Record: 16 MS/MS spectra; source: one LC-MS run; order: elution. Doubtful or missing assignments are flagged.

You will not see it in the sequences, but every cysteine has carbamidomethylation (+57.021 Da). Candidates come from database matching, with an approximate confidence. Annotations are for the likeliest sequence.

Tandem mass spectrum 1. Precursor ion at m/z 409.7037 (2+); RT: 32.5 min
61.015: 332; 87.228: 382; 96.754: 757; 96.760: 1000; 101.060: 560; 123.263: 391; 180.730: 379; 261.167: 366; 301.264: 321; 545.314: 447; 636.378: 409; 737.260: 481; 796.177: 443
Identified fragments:
y(4)	545.31
Possible sequences: {"DASIQER": "60%"}

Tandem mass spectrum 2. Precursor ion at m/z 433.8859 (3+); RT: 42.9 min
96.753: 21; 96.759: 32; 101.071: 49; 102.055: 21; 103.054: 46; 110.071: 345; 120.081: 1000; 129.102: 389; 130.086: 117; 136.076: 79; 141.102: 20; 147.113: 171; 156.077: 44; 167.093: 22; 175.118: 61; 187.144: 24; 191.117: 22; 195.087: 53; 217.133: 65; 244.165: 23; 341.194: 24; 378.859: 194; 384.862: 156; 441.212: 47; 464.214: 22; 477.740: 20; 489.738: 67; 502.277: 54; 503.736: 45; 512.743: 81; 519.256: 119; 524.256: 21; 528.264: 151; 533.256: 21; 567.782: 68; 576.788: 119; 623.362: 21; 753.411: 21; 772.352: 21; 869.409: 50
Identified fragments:
y(1) +K	147.11
y(3) +GH	341.19
y(8)++	477.74
y(9)++ +T	528.26
y(10)++ +P	576.79
y(10)+++	384.86
y(1)-H2O	129.10
y(1)-NH3	130.09
y(9)-H2O++	519.26
y(10)-H2O++	567.78
a(2)	217.13
int(GH-CO)	167.09
int(GH)	195.09
imm(Q)	101.07
imm(H)	110.07
imm(F)	120.08
Possible sequences: {"FPTDRDQVGHK": "99%"}

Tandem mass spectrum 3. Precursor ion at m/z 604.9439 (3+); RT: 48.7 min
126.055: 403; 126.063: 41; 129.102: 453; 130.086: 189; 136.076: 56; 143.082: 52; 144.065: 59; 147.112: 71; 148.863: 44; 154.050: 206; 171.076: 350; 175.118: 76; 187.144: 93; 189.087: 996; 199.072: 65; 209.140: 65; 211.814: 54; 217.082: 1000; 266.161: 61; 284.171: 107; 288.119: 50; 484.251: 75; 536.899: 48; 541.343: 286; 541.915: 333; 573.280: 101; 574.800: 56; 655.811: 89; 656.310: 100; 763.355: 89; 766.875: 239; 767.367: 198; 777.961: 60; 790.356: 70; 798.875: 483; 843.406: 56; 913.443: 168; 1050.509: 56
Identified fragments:
y(1) +K	147.11
y(2) +H	284.17
y(4) +EA	484.25
y(8)	913.44
y(11)++ +M[+15.9949]IH	655.81
y(13)++ +NT	763.36
y(14)++ +A	798.88
b(2) +SE	217.08
b(3) +A	288.12
y(1)-H2O	129.10
y(1)-NH3	130.09
y(2)-H2O	266.16
y(14)-CH4SO++	766.88
y(14)-NH3++	790.36
b(2)-H2O	199.07
a(2)	189.09
y(11)++ isotope	656.31
Possible sequences: {"SEANTM[+15.9949]IHSINDEAHK": "99%"}

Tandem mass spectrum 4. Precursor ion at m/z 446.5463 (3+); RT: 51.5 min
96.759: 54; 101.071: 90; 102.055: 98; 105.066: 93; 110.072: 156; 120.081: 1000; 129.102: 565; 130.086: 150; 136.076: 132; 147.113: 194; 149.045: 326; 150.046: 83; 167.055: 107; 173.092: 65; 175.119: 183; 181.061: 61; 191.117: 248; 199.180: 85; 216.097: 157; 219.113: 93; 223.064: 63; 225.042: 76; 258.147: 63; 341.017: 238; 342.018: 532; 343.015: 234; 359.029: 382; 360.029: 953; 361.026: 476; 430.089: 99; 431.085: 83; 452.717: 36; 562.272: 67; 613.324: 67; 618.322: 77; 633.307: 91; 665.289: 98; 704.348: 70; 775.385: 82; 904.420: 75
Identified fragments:
y(1) +R	175.12
y(4) +SHY	562.27
y(5) +A	633.31
y(6) +A	704.35
y(7) +A	775.39
y(8) +E	904.42
y(8)++	452.72
b(2) +FA	219.11
a(2)	191.12
imm(Q)	101.07
imm(E)	102.06
imm(H)	110.07
imm(F)	120.08
imm(Y)	136.08
Possible sequences: {"FASQEAAASHYR": "99%"}

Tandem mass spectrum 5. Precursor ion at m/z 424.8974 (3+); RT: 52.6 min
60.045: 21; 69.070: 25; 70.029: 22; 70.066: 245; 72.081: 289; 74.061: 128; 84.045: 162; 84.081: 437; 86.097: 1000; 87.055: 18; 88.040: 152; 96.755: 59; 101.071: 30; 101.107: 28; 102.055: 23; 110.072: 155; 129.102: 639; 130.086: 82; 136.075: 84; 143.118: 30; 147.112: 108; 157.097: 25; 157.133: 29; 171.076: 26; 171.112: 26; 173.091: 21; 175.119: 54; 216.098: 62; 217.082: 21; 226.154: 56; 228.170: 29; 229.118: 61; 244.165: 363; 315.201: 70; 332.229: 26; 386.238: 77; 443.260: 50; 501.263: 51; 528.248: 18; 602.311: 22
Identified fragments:
y(1) +K	147.11
y(1)++	74.06
y(2) +P	244.17
y(4) +AA	386.24
y(5) +D	501.26
y(6) +T	602.31
b(2) +KV	228.17
b(3) +S	315.20
b(4) +Q	443.26
y(1)-H2O	129.10
y(1)-NH3	130.09
y(2)-H2O	226.15
a(1)	101.11
int(SQ)	216.10
int(DT)	217.08
int(LD)	229.12
imm(S)	60.05
imm(P)	70.07
imm(V)	72.08
imm(Q-NH3)	84.05
imm(K-NH3)	84.08
imm(L/I)	86.10
imm(D)	88.04
imm(Q)	101.07
Possible sequences: {"KVSQLDTDAAPK": "99%"}

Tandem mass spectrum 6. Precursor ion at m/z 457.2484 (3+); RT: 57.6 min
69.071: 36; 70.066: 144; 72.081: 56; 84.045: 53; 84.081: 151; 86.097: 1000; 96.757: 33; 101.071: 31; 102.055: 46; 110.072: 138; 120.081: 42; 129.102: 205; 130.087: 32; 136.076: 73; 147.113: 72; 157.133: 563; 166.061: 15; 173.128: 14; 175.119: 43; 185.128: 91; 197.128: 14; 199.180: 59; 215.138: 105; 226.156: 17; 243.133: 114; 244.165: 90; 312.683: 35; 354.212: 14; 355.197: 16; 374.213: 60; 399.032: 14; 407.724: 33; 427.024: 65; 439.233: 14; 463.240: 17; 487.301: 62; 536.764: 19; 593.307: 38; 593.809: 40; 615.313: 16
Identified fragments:
y(1) +K	147.11
y(2) +P	244.17
y(5) +QDQ	615.31
y(7)++ +AK	407.72
y(9)++ +EE	536.76
y(10)++ +I	593.31
b(2) +AI	185.13
y(1)-H2O	129.10
y(1)-NH3	130.09
y(2)-H2O	226.16
y(3)-H2O	354.21
y(3)-NH3	355.20
y(8)-H2O++	463.24
a(2)	157.13
int(IE-CO)	215.14
int(IE)	243.13
imm(P)	70.07
imm(E-H2O)	84.05
imm(K-NH3)	84.08
imm(L/I)	86.10
imm(Q)	101.07
imm(E)	102.06
y(10)++ isotope	593.81
Possible sequences: {"AIIEEAKQDQPK": "99%"}

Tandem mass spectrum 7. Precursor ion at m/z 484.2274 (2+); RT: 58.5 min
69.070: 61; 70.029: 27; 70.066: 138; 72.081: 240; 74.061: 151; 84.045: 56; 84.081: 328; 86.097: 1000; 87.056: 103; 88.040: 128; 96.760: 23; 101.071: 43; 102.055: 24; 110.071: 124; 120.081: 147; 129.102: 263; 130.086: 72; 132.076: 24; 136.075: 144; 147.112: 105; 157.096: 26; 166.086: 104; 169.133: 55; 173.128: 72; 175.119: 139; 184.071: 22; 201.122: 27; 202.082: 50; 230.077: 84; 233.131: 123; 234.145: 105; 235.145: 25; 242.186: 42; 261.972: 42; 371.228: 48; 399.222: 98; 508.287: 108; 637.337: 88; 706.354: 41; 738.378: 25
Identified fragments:
y(1) +R	175.12
y(4) +GYI	508.29
y(5) +E	637.34
y(6) +T	738.38
b(2) +ND	230.08
a(1)	87.06
a(2)	202.08
imm(T)	74.06
imm(E-H2O)	84.05
imm(L/I)	86.10
imm(D)	88.04
imm(E)	102.06
imm(Y)	136.08
Possible sequences: {"NDTEGYIR": "98%"}

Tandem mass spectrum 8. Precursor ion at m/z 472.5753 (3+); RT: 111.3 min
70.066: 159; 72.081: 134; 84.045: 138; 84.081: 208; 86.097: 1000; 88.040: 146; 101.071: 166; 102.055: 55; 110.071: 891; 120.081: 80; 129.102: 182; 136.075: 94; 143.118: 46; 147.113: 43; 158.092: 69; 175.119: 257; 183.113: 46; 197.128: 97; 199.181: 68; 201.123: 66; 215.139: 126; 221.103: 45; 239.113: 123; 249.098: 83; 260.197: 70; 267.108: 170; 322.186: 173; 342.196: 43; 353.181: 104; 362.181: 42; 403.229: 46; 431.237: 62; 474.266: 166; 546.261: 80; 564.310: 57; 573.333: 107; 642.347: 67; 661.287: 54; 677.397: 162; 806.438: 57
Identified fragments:
y(1) +R	175.12
y(3) +QQ	431.24
y(4) +D	546.26
y(5) +D	661.29
b(6)	642.35
y(1)-NH3	158.09
imm(Q-NH3)	84.05
imm(K-NH3)	84.08
imm(L/I)	86.10
imm(D)	88.04
imm(Q)	101.07
Possible sequences: {"KLDGLDLDDQQR": "90%"}

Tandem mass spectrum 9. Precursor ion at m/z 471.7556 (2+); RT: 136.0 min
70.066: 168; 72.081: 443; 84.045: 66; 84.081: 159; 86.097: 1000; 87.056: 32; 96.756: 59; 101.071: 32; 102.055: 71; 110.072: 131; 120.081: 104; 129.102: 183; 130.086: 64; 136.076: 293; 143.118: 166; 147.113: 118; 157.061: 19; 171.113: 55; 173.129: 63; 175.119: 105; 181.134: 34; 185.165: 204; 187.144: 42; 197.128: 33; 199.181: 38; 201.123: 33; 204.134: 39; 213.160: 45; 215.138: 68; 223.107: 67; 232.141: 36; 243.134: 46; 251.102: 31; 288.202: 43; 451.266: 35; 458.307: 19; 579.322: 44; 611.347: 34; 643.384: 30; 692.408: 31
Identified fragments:
y(1) +R	175.12
y(2) +L	288.20
y(3) +Y	451.27
y(4) +Q	579.32
y(5) +L	692.41
b(2) +YS	251.10
a(2)	223.11
imm(Q-NH3)	84.05
imm(L/I)	86.10
imm(Q)	101.07
imm(Y)	136.08
Possible sequences: {"YSLQYLR": "99%"}

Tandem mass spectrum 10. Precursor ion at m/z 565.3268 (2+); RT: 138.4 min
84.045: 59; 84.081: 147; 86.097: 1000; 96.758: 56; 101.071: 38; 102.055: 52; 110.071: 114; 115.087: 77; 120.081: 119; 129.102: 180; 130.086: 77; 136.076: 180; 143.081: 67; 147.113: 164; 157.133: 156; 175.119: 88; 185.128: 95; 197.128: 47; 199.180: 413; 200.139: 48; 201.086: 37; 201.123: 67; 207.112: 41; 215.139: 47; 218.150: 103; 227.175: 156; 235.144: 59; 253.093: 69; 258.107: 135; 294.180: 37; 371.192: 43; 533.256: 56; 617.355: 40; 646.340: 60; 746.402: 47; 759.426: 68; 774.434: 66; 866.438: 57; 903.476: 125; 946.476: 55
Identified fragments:
y(1) +K	147.11
y(2) +A	218.15
y(7)	774.43
y(8) +E	903.48
b(2) +LL	227.18
y(1)-H2O	129.10
y(1)-NH3	130.09
y(2)-H2O	200.14
y(2)-NH3	201.12
a(2)	199.18
imm(E-H2O)	84.05
imm(K-NH3)	84.08
imm(L/I)	86.10
imm(E)	102.06
Possible sequences: {"LLETNELVAK": "90%"}

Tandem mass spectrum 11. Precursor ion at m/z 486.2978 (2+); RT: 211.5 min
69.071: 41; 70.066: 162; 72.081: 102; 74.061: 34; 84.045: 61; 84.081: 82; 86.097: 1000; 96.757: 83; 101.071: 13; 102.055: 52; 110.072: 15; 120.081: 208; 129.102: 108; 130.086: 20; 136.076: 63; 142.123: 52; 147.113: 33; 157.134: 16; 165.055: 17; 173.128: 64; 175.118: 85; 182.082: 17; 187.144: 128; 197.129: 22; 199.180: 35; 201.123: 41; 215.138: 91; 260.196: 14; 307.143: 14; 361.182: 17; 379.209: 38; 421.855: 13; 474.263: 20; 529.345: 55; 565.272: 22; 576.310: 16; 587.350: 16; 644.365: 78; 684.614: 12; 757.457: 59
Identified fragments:
y(1) +R	175.12
y(3) +AD	361.18
y(4) +L	474.26
y(5) +L	587.35
y(7) +GL	757.46
b(2) +TI	215.14
b(2)-H2O	197.13
a(1)	74.06
a(2)	187.14
imm(L/I)	86.10
Possible sequences: {"TIGLLLADR": "98%"}

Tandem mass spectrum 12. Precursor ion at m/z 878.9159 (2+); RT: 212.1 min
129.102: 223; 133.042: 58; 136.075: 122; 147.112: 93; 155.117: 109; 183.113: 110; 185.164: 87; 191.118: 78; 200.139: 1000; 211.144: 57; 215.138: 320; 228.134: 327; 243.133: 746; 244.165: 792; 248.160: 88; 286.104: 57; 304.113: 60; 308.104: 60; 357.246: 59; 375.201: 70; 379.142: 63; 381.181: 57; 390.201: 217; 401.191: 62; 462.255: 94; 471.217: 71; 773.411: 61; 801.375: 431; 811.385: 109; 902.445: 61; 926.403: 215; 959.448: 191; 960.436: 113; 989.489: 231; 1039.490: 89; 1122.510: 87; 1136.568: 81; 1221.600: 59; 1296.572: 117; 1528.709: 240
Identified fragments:
y(1) +K	147.11
y(2) +P	244.17
y(3) +I	357.25
y(7)	773.41
y(8) +E	902.45
y(9) +S	989.49
y(10) +F	1136.57
y(11) +C	1296.57
b(2) +LE	243.13
b(3) +F	390.20
y(1)-H2O	129.10
a(2)	215.14
int(SES-H2O)	286.10
int(SES)	304.11
int(FAC)	379.14
imm(C(cam))	133.04
Possible sequences: {"LEFACFSESSQNIPK": "99%"}

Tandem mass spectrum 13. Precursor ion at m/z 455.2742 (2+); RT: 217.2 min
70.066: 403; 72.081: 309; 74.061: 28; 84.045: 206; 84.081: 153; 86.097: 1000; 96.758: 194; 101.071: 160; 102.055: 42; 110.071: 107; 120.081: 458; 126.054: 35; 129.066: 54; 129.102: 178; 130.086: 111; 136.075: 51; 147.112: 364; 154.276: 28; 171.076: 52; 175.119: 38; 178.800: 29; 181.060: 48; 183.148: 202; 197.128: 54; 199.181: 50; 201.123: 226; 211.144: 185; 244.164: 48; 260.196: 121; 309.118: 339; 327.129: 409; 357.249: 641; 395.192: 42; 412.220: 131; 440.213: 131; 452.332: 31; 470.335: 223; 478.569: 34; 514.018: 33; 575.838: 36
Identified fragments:
y(1) +K	147.11
y(2) +L	260.20
y(3) +P	357.25
y(4) +I	470.34
b(3) +[-17.0265]-QSQ	327.13
b(4) +I	440.21
y(1)-H2O	129.10
y(1)-NH3	130.09
b(2)-H2O	181.06
b(3)-H2O	309.12
a(1)	84.05
a(2)	171.08
a(4)	412.22
int(IP-CO)	183.15
int(IP)	211.14
imm(P)	70.07
imm(K-NH3)	84.08
imm(L/I)	86.10
imm(Q)	101.07
Possible sequences: {"[-17.0265]-QSQIIPLK": "99%"}

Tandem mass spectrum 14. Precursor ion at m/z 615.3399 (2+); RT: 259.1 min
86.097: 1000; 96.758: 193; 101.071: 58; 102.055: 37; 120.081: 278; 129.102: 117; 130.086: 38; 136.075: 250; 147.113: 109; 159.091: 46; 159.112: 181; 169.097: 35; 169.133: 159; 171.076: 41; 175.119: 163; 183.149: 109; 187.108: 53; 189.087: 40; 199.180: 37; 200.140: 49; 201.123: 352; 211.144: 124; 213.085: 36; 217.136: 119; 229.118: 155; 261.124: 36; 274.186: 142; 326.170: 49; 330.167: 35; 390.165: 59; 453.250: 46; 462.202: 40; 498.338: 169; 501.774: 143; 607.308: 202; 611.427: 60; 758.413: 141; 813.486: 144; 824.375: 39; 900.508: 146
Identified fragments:
y(1) +R	175.12
y(4) +PLL	498.34
y(5) +L	611.43
y(7) +SD	813.49
y(8) +S	900.51
b(2) +DL	229.12
b(3) +T	330.17
a(2)	201.12
int(TS-H2O)	171.08
int(LP-CO)	183.15
int(TS)	189.09
int(LP)	211.14
int(DLP)	326.17
imm(L/I)	86.10
Possible sequences: {"DLTSSDLPLLR": "99%"}

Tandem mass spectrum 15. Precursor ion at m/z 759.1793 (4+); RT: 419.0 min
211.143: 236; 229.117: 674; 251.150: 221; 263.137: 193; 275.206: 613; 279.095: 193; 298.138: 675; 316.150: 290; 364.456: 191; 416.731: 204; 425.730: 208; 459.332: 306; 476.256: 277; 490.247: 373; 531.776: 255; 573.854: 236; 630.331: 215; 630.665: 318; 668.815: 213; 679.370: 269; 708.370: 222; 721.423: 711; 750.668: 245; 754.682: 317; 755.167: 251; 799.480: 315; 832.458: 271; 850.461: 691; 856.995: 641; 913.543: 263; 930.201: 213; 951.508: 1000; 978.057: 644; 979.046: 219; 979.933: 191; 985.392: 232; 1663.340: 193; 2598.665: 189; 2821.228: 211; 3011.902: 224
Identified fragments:
y(2) +KK	275.21
y(4) +AI	459.33
y(6) +FD	721.42
y(7) +E	850.46
y(7)++	425.73
y(8) +T	951.51
y(8)++	476.26
y(16)+++	630.33
b(2) +DI	229.12
b(3) +S	316.15
b(6) +IHL	679.37
b(14)++	799.48
b(15)++ +D	857.00
b(16)++ +L	913.54
b(17)++ +E	978.06
y(7)-H2O	832.46
y(7)-H2O++	416.73
y(9)-NH3++	531.78
b(3)-H2O	298.14
precursor-H2O++++	754.68
int(PL)	211.14
int(IH)	251.15
y(16)+++ isotope	630.67
Possible sequences: {"DISIHLKPLKPLLEDLEQTEFDAIKK": "99%"}

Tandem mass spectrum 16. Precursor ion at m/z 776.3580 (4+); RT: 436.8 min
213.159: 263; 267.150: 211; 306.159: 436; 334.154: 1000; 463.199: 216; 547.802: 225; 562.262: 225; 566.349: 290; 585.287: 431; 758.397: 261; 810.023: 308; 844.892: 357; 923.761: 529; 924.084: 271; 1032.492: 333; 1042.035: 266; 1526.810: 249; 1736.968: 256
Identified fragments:
y(9)	1032.49
y(10)++ +H	585.29
y(15)++	844.89
y(22)+++	810.02
y(25)+++ +EVI	923.76
b(2) +FW	334.15
b(3) +E	463.20
b(4) +V	562.26
a(2)	306.16
int(VI)	213.16
Possible sequences: {"FWEVISDEHGVDPTGTYHGDSDLQLER": "90%"}

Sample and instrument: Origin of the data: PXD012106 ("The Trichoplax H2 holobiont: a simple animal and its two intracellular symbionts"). The material is from Trichoplax sp. H2. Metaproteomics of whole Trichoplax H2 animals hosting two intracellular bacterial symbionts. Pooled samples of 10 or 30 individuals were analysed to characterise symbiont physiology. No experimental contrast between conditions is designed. Experimental condition: material: whole animals. The digesting enzyme was trypsin. The instrument in this experiment was Q Exactive; ions were fragmented by HCD.